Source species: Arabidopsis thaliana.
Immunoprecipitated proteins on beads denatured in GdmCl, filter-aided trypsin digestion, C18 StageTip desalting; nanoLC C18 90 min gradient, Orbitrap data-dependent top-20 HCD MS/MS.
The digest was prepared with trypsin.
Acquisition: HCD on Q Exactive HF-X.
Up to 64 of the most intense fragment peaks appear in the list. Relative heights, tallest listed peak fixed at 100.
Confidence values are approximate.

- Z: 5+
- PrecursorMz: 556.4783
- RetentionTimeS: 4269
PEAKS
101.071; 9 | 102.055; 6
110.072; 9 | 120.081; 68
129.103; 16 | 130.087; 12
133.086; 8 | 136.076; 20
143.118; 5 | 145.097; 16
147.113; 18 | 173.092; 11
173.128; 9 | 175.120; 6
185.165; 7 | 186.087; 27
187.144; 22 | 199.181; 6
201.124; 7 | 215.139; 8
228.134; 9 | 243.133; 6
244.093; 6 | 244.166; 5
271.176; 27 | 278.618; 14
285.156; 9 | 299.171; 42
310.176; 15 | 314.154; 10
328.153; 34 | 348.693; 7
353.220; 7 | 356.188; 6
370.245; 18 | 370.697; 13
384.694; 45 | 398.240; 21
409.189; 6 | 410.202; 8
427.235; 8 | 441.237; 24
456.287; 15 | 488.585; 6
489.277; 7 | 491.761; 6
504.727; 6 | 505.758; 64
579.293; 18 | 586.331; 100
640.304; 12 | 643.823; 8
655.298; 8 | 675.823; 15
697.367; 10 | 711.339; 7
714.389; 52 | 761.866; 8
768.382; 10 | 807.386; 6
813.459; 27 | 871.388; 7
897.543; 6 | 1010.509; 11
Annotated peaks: y1 147.113; y2 310.176; y7 871.388; y8^2 504.727; y11^2 640.304; y12^2 675.823; y13^2 711.339; y14^2 761.866; b4^2 278.618; b5 655.298; b5^2 328.153; b6 768.382; b6^2 384.694; b7^2 441.237; b8 1010.509; b8^2 505.758; b9^2 579.293; y1-18 129.103; y1-17 130.087; y7-64 807.386; y12-64^2 643.823; int(TA-28) 145.097; int(TA) 173.092; int(VT-28) 173.128; int(IT-28) 187.144; int(VT) 201.124; int(IT) 215.139; int(LE) 243.133; imm(E) 102.055; imm(H) 110.072; imm(F) 120.081; imm(Y) 136.076
Proposed peptide: RDHM(ox)VLLEFVTAAGITHGM(ox)DELYK (near certain)
Formula: C122H192N32O38S2 | Monoisotopic mass: 2777.3517 Da | Precursor mass error: +1.2 ppm | Share of listed intensity explained: 52% | Bonds covered: 14 of 23 | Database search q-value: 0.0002 | Protein: Green fluorescent protein (GFP, P42212) | Location: 215-238 | Species: Aequorea victoria | Observed mass: 2777.355 Da | Stretches of unproven order: R1-M4, G14-T16, G18-L22